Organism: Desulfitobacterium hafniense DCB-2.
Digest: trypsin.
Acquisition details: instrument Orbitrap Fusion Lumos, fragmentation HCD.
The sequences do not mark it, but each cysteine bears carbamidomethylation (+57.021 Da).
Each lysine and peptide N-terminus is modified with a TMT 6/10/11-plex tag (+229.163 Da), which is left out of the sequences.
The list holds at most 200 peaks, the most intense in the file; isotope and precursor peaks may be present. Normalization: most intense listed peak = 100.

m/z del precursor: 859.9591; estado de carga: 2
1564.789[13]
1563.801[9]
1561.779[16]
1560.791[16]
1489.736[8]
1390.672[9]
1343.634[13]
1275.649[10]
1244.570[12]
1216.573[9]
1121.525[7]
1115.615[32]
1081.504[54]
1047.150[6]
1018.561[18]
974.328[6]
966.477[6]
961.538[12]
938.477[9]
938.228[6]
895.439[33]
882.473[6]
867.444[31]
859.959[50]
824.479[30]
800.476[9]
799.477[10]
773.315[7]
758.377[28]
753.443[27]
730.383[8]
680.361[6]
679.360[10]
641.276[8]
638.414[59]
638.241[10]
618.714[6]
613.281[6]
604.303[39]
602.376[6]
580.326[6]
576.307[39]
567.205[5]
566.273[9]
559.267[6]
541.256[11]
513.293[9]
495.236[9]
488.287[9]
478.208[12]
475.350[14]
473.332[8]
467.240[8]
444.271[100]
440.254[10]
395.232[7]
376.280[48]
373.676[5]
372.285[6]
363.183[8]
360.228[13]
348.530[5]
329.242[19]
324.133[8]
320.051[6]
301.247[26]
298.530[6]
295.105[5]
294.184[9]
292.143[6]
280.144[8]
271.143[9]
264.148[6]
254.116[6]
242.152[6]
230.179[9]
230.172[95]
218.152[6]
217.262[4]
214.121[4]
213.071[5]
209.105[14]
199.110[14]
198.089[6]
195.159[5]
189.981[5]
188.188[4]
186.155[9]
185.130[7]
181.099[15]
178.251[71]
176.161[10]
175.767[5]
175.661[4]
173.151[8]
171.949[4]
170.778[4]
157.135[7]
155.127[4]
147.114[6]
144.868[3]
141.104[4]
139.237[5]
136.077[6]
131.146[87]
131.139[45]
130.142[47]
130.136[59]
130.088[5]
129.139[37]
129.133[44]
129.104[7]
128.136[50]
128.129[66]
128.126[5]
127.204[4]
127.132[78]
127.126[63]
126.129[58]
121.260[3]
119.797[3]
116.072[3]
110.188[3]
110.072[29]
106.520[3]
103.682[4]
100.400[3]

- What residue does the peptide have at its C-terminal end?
  Lysine, K.

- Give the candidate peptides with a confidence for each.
  VDCPGHADYVK
Estimated confidence: 0.99
Next best: n/a

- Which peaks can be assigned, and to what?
  444.271 b(2), 230.172 cleaved tag, 131.146 reporter, 127.132 reporter, 128.129 reporter, 127.126 reporter, 130.136 reporter, 638.414 y(3), 126.129 reporter, 1081.504 b(8), 128.136 reporter, 859.959 p^2, 376.280 y(1), 130.142 reporter, 131.139 reporter, 129.133 reporter, 576.307 a(3), 604.303 b(3), 129.139 reporter, 895.439 b(6), 1115.615 y(8), 867.444 a(6), 824.479 y(5), 110.072 imm. H, 758.377 b(5), 753.443 y(4), 301.247 a(1), 329.242 b(1), 1018.561 y(7), 475.350 y(2), 209.105 int. HA, 1343.634 b(10), 1244.570 b(9), 478.208 int. PGHAD, 961.538 y(6), 541.256 b(8)^2, 1275.649 y(9), 1216.573 a(9), 1390.672 y(10), 938.477 a(7), 324.133 int. HAD, 641.276 int. PGHADY, 363.183 int. PGHA, 730.383 a(5), 136.077 imm. Y, 966.477 b(7), 292.143 int. PGH, 128.126 reporter

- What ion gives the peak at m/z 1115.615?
  Peak m/z 1115.615 -> y(8): the last 8 residues (PGHADYVK), charge 1+.

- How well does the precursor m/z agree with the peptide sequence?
  We calculate m/z 859.9504, so the error is +10.1 ppm.